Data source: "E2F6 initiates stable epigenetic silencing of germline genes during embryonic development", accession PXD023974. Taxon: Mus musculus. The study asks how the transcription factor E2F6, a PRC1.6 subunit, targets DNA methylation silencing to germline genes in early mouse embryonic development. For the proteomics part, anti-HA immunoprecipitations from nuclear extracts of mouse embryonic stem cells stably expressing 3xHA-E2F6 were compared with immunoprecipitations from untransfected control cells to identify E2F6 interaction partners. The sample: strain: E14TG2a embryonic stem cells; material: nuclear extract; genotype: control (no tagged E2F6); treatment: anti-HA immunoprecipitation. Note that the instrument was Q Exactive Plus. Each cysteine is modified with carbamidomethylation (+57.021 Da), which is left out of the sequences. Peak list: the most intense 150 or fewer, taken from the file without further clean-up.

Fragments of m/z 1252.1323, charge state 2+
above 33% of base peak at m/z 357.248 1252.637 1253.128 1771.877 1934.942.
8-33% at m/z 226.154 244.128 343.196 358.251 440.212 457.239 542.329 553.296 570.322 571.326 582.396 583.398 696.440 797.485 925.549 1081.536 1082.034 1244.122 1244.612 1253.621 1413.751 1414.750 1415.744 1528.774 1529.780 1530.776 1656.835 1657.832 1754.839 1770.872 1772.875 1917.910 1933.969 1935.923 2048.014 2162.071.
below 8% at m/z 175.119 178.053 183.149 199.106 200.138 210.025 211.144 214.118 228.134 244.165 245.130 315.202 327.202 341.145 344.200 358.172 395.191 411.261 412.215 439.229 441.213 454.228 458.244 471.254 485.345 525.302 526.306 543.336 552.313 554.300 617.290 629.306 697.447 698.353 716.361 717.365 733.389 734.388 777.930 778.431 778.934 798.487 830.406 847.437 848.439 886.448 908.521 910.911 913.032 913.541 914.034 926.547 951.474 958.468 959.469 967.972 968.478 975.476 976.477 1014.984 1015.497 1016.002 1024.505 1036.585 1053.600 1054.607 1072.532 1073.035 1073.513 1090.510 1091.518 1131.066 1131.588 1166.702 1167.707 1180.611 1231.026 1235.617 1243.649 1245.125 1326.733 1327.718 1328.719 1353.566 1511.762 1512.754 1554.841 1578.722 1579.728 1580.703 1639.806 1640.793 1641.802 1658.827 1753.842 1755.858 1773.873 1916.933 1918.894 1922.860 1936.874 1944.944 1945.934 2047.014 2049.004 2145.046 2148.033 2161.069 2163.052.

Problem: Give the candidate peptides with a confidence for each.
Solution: SGVVNIYNQDSCLQQTNPKPIK
Assignment confidence: confident
Close rivals: none close

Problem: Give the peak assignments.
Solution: internal PI-CO (183.149) | internal NI-CO (200.138) | internal PI (211.144) | internal VN (214.118) | internal PK (226.154) | internal NI (228.134) | b3 (244.128) | b3 isotope (245.130) | a4 (315.202) | internal VNI (327.202) | b4 (343.196) | b4 isotope (344.200) | y3 (357.248) | internal QQT (358.172) | y3 isotope (358.251) | b5-H2O (439.229) | b5-NH3 (440.212) | internal QTNP (441.213) | b5 (457.239) | b5 isotope (458.244) | internal LQQT (471.254) | y4 (485.345) | a6 (542.329) | a6 isotope (543.336) | b6-H2O (552.313) | b6-NH3 (553.296) | b6-NH3 isotope (554.300) | b6 (570.322) | b6 isotope (571.326) | y5 (582.396) | y5 isotope (583.398) | y6 (696.440) | y6 isotope (697.447) | b7-NH3 (716.361) | b7-NH3 isotope (717.365) | b7 (733.389) | b7 isotope (734.388) | y7 (797.485) | y7 isotope (798.487) | b8-NH3 (830.406) | b8 (847.437) | b8 isotope (848.439) | y8-NH3 (908.521) | y8 (925.549) | y8 isotope (926.547) | b9-NH3 (958.468) | b9-NH3 isotope (959.469) | b9 (975.476) | b9 isotope (976.477) | y9-NH3 (1036.585) | y9 (1053.600) | y9 isotope (1054.607) | b10 (1090.510) | b10 isotope (1091.518) | y10 (1166.702) | y10 isotope (1167.707) | y11 (1326.733) | y11 isotope (1327.718) | y11 2nd isotope (1328.719) | y12 (1413.751) | y12 isotope (1414.750) | y12 2nd isotope (1415.744) | y13-NH3 (1511.762) | y13-NH3 isotope (1512.754) | y13 (1528.774) | y13 isotope (1529.780) | y13 2nd isotope (1530.776) | b14 (1578.722) | b14 isotope (1579.728) | y14-NH3 (1639.806) | y14-NH3 isotope (1640.793) | y14-NH3 2nd isotope (1641.802) | y14 (1656.835) | y14 isotope (1657.832) | y14 2nd isotope (1658.827) | y15-NH3 (1753.842) | y15 (1770.872) | y16-NH3 (1916.933) | y16-NH3 isotope (1917.910) | y16-NH3 2nd isotope (1918.894) | y16 (1933.969) | y17 (2047.014) | y18 (2161.069)